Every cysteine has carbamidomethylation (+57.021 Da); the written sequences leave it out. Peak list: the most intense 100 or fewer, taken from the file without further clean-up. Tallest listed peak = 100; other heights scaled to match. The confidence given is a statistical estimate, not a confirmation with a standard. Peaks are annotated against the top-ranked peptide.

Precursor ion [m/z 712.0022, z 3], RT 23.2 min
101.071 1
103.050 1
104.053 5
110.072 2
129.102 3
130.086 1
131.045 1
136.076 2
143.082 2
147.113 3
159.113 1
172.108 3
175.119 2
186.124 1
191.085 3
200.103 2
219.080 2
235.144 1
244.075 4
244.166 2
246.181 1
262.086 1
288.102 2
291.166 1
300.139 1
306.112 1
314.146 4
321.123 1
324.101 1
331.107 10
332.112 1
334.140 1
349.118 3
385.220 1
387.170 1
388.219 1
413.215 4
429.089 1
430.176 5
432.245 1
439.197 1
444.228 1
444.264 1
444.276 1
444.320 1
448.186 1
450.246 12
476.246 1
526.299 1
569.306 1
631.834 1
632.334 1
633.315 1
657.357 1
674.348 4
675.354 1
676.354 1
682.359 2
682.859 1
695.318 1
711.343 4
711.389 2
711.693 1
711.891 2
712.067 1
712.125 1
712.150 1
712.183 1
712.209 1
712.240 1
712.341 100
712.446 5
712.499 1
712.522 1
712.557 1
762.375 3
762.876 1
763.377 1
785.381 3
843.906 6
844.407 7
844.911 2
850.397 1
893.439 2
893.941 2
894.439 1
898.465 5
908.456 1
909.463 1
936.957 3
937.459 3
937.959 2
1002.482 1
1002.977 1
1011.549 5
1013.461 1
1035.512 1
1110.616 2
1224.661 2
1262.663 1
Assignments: y_1 +K = 147.11, y_3 +GS = 291.17, y_5 +GQ = 476.25, y_7 +PT = 674.35, y_9 +PH = 908.46, y_12 +PTR = 1262.66, y_12++ = 631.83, y_13++ +T = 682.36, y_14++ +C = 762.38, y_15++ +Y = 843.91, y_16++ +V = 893.44, y_17++ +S = 936.96, y_18++ +M = 1002.48, b_1 +(+43.01)-S = 131.05, b_2 +M = 262.09, b_3 +S = 349.12, b_4 +V = 448.19, y_1-H2O = 129.10, y_1-NH3 = 130.09, b_2-H2O = 244.08, b_3-H2O = 331.11, b_4-H2O = 430.18, a_1 = 103.05, a_3 = 321.12, MS-CO internal = 191.09, MS internal = 219.08, YC internal = 324.10, immonium Q = 101.07, immonium M = 104.05, immonium H = 110.07, immonium Y = 136.08, b_3-H2O isotope = 332.11, y_12++ isotope = 632.33, y_7 isotope = 675.35, y_7 2nd isotope = 676.35, y_13++ isotope = 682.86, y_14++ isotope = 762.88, y_14++ 2nd isotope = 763.38, y_15++ isotope = 844.41, y_15++ 2nd isotope = 844.91, y_16++ isotope = 893.94, y_16++ 2nd isotope = 894.44, y_9 isotope = 909.46, y_17++ isotope = 937.46, y_17++ 2nd isotope = 937.96, y_18++ isotope = 1002.98
Suggested sequence: (+43.01)-SMSVYCTPTRPHPTGQGSK
Confidence: high, 99%
Alternatives: none
Modified residues: carbamylation on the N-terminus | Molecular formula: C88H140N28O30S2 | Mass error: +5.4 ppm | Matched intensity: 34% | Backbone bonds with an ion: 12 of 18 | From protein: Sarcoplasmic/endoplasmic reticulum calcium ATPase 3 (ATP2A3, Q93084) | Protein positions: 493-511 | Measured neutral mass: 2132.985 Da

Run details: The sample was obtained from Homo sapiens. Experimental condition: clinical group: histologically normal; time: adult; material: CD4+ T cells; extract: basic reversed-phase peptide fractionation; method: basic reversed-phase fractionation, LTQ Orbitrap Velos; fraction: 01. The protein sample was treated with trypsin for digestion. For these spectra the fragmentation method was HCD.